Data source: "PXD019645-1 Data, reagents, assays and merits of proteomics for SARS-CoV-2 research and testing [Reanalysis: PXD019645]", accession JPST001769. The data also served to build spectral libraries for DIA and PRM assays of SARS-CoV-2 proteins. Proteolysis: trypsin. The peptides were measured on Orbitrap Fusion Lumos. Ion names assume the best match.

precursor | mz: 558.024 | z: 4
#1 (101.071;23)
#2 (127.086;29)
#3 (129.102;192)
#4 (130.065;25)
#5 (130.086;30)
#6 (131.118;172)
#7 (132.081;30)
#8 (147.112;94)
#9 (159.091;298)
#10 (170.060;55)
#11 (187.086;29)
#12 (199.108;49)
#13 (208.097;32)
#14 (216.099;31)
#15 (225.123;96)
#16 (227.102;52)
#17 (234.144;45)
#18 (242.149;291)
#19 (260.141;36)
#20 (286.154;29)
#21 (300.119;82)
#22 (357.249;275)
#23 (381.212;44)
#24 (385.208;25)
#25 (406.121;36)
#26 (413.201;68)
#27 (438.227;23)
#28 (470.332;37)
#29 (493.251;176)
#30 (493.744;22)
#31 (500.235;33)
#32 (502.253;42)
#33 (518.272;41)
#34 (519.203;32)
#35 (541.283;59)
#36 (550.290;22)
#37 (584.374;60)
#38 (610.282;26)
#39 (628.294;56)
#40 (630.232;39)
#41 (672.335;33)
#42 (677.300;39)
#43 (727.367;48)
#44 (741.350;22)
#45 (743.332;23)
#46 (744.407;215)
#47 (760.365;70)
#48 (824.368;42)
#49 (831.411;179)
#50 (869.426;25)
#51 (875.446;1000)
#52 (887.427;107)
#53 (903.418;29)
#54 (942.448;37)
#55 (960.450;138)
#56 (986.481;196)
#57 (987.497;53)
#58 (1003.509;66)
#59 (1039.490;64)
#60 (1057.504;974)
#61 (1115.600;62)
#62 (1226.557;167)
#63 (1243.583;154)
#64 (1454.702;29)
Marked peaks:
147.112,y1 +K
234.144,y2 +S
381.212,y3 +F
518.272,y4 +H
760.365,y6 +NQ
831.411,y7 +A
960.450,y8 +E
1057.504,y9 +P
1243.583,y10 +W
260.141,b2 +MK
672.335,b6
887.427,b8 +SQ
129.102,y1-H2O
130.086,y1-NH3
942.448,y8-H2O
1039.490,y9-H2O
1226.557,y10-NH3
741.350,b7-H2O
869.426,b8-H2O
199.108,PE-CO internal
216.099,SQ internal
227.102,PE internal
286.154,VW internal
300.119,PSD internal
413.201,PSDL internal
500.235,PSDLS internal
628.294,PSDLSQ internal
677.300,PEANQH internal
101.071,immonium Q
159.091,immonium W
Peptide: MKPSDLSQVWPEANQHFSK
Chance of being right: 0.99
Modifications: none
Molecular formula: C99H149N27O30S
Calculated monoisotopic mass: 2228.0684 Da
Cleavages seen: 12 of 18
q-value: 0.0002
Measured neutral mass: 2228.067 Da